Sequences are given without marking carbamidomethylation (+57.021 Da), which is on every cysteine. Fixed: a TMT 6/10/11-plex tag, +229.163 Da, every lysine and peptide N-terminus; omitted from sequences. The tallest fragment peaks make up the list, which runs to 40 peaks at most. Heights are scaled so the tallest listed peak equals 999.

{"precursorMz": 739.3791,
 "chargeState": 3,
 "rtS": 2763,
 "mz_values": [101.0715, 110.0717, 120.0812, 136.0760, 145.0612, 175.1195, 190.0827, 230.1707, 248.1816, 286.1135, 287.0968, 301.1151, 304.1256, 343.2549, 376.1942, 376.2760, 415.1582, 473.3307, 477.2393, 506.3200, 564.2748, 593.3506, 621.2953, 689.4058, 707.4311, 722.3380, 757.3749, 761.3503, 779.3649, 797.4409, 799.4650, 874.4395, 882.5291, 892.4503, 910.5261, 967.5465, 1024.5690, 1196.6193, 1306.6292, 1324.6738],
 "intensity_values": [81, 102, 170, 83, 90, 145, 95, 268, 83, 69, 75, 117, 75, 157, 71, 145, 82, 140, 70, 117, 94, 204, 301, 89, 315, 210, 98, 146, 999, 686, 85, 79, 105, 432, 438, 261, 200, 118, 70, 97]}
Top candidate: IYSFGLGGN(deam)GQLGTGSTSNR
Probability: 0.90
Modified residues: deamidation on N9 | Mass error: +3.7 ppm | Intensity explained: 80% | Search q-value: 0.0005 | Order not shown by the fragments: F4-G5, N9-G10, S18-N19
Identified fragments: immonium Q = 101.0715 | immonium F = 120.0812 | immonium Y = 136.0760 | int GS = 145.0612 | y1 = 175.1195 | intact tag = 230.1707 | int GGN(deam)G = 287.0968 | int N(deam)GQ = 301.1151 | b1 = 343.2549 | y3 = 376.1942 | y4 = 477.2393 | b2 = 506.3200 | y5 = 564.2748 | b3 = 593.3506 | y6 = 621.2953 | y7 = 722.3380 | y8-H2O = 761.3503 | y8 = 779.3649 | b5 = 797.4409 | y9-H2O = 874.4395 | a6 = 882.5291 | y9 = 892.4503 | b6 = 910.5261 | b7 = 967.5465 | b8 = 1024.5690 | b10 = 1196.6193 | b11 = 1324.6738

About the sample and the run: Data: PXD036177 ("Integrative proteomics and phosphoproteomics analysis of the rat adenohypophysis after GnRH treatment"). Species sampled: Rattus norvegicus. Sample details: material: adenohypophysis; multiplexed conditions: negative control and GnRH (gonadorelin) treated. The proteins underwent trypsin digestion. The instrument in this experiment was Q Exactive HF; ions were fragmented by HCD.